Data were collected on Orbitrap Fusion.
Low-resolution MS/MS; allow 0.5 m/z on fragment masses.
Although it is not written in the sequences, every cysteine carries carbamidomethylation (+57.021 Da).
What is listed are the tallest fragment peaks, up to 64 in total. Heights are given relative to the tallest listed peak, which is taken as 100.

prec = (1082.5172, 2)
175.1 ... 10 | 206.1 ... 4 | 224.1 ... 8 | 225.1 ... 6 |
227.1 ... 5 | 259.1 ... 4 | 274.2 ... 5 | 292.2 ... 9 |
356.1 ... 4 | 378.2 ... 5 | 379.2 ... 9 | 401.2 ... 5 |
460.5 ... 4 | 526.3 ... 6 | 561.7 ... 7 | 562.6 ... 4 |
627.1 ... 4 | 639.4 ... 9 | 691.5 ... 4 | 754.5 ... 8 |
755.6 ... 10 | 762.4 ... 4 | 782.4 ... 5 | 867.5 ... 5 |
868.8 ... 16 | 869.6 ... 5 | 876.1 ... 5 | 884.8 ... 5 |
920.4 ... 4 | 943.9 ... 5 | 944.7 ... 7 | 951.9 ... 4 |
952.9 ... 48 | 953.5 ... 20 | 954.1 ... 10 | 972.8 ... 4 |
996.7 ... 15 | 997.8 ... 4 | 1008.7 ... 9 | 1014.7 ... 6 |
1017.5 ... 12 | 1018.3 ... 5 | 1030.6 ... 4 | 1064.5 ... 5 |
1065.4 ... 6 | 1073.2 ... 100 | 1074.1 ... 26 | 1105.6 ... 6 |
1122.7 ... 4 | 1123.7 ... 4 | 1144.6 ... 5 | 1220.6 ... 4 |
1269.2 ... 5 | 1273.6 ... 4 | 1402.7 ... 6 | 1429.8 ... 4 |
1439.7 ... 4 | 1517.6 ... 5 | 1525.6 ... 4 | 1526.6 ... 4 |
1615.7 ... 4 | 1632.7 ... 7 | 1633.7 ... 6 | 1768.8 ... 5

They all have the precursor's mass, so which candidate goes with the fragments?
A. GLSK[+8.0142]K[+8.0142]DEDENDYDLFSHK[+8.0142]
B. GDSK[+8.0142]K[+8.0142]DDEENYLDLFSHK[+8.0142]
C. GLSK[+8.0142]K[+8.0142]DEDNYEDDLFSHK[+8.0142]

Result: B, GDSK[+8.0142]K[+8.0142]DDEENYLDLFSHK[+8.0142]. A count of matched b and y ions gives 9 for A, 18 for B and 9 for C.

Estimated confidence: secure
Fragment ions:
1073.2	precursor-H2O^2+
952.9	y15^2+
996.7	y16^2+
292.2	y2
639.4	y5
379.2	b4-NH3 or y3
754.5	y6
1632.7	y13
526.3	y4
1633.7	y13 iso1
1402.7	y11
867.5	y7
274.2	y2-H2O
1517.6	y12
1144.6	y9
378.2	b4-H2O
1030.6	y8
762.4	b7
1526.6	b13 iso1
1615.7	y13-NH3
1273.6	y10
1525.6	b13